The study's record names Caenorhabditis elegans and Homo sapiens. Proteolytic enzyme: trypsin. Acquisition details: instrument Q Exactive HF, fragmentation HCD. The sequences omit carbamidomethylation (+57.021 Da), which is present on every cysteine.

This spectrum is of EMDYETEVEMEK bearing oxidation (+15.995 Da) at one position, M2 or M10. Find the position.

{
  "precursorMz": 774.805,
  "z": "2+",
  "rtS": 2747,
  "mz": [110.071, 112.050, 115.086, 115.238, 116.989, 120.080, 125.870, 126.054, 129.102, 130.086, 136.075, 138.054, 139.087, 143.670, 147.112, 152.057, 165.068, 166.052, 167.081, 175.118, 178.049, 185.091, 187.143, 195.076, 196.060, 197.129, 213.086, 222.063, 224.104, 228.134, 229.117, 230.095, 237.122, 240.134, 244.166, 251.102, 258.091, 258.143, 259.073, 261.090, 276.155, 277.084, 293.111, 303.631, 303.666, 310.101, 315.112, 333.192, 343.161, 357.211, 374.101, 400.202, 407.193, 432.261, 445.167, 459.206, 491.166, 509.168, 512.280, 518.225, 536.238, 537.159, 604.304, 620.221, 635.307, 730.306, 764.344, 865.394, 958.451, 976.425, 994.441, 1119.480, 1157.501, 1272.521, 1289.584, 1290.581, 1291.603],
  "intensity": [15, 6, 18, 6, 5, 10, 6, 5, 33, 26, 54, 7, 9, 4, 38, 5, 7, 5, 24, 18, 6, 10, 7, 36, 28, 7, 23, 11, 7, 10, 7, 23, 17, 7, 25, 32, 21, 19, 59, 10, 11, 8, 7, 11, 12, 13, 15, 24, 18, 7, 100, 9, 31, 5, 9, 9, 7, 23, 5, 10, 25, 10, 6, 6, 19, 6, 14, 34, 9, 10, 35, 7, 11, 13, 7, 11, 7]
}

Looking at y3 at 407.193, y7 at 865.394 and y8 at 994.441, the match is with M2, not with M10. Site assignment: M2 (EM[Oxidation]DYETEVEMEK).

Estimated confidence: almost certain
Interpreted peaks:
- 129.102: y1-H2O
- 130.086: y1-NH3
- 136.075: Y immonium
- 147.112: y1
- 213.086: b2-CH4SO
- 229.117: int(EV)
- 258.143: y2-H2O
- 259.073: b2-H2O
- 261.090: int(EM)
- 276.155: y2
- 277.084: b2
- 293.111: int(YE)
- 374.101: b3-H2O
- 407.193: y3
- 459.206: int(ETEV)
- 518.225: y4-H2O
- 536.238: y4
- 537.159: b4-H2O
- 620.221: b5-CH4SO
- 635.307: y5
- 764.344: y6
- 865.394: y7
- 976.425: y8-H2O
- 994.441: y8
- 1157.501: y9
- 1272.521: y10